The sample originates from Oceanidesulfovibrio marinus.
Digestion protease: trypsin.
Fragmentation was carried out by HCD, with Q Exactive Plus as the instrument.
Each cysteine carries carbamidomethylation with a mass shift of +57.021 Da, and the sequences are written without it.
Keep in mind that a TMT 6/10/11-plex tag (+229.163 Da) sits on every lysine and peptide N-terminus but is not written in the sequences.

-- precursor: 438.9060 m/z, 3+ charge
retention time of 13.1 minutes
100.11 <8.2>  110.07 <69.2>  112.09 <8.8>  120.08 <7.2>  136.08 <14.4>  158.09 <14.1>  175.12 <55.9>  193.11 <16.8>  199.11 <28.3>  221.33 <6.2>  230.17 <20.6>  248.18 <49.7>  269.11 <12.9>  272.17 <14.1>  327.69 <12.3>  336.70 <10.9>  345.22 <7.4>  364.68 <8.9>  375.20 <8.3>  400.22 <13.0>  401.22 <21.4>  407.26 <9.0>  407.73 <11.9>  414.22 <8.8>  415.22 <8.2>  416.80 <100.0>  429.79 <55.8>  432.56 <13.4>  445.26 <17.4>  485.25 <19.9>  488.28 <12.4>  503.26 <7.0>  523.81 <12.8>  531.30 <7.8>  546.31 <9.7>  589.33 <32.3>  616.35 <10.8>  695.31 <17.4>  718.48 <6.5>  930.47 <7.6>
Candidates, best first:
1. HMTEVLAER | 0.98
Molecular formula: C53[13C]4H96N15[15N]O17S; Matched intensity: 29%; Residues whose order the peaks leave open: H1-E4, A7-E8
Peak labels:
  175.12 y1
  375.20 y3
  488.28 y4
  364.68 b4^2+
  414.22 b5^2+
  158.09 y1-NH3
  400.22 y7-H2O^2+
  930.47 y8-H2O
  110.07 imm H
  112.09 imm R-NH3
  230.17 whole tag